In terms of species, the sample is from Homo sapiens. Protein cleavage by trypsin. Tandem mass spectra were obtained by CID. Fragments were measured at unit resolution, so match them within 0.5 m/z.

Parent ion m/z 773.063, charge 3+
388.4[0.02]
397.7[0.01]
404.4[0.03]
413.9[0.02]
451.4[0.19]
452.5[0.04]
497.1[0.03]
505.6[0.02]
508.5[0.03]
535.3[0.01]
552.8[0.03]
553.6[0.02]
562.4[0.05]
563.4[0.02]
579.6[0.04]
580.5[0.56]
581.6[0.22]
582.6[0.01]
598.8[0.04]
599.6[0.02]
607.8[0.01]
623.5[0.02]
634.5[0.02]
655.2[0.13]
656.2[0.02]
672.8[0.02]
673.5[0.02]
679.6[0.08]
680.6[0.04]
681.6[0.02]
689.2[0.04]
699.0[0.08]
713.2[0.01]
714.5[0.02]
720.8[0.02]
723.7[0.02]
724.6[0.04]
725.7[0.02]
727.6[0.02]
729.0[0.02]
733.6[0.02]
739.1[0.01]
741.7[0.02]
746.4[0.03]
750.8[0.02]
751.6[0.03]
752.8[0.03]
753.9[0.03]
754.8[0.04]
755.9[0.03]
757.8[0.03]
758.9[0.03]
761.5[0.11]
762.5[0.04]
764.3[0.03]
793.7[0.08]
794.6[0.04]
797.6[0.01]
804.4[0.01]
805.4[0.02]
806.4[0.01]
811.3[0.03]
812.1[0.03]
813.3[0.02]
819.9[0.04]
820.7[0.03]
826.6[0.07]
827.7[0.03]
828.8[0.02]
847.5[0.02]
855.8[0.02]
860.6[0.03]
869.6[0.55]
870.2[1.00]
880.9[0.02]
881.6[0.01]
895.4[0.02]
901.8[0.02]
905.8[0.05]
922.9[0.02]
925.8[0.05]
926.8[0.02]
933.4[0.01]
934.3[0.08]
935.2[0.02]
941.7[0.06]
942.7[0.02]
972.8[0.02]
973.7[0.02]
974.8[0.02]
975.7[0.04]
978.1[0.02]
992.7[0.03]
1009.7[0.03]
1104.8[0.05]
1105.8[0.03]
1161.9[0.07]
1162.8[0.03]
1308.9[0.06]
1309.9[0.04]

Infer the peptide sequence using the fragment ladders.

The precursor ion (m/z 773.063, charge 3+) has a neutral mass of 2316.167 Da.

y ions in order from the C-terminus, measured from water plus a proton (19.018):
y1 451.4: +432.4 = K(+304.21)
y2 580.5: +129.1 = E
y3 679.6: +99.1 = V
y4 793.7: +114.1 = N
y6 1009.7: +216.0 = tentatively D + T, or E + S, order unknown
Step from the last y ion to MH+: 1307.5 = an unread stretch

For the b series, read from the N-terminus and start from a proton (1.007):
b1 404.4: +403.4 = V with the terminal +304.21
b ion 826.6: +422.2 = an unread stretch
b ion 941.7: +115.1 = D
b ion 1104.8: +163.1 = Y
b ion 1161.9: +57.1 = G
b ion 1308.9: +147.0 = F

Sequence with mass gaps: [TMTpro]-V<gap 422.2>DYGF<gap 216.0>NVEK[TMTpro].

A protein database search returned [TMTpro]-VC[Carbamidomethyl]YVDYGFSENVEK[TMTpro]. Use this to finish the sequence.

422.2 = C[Carbamidomethyl]YV (calculated 422.162)
216.0 = SE (calculated 216.075)
Whole peptide: calculated 2316.159 Da, measured 2316.167.

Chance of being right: 0.99
Peak annotations:
ion	m/z
b1	404.4
y1	451.4
y1 iso1	452.5
y2	580.5
b8^2+	655.2
y3	679.6
y3 iso1	680.6
y9^2+	689.2
y4	793.7
y4 iso1	794.6
b4	826.6
b4 iso1	827.7
b12^2+	869.6
b13^2+	934.3
b5	941.7
b5 iso1	942.7
y6-NH3	992.7
y6	1009.7
b6	1104.8
b6 iso1	1105.8
b7	1161.9
b7 iso1	1162.8
b8	1308.9
b8 iso1	1309.9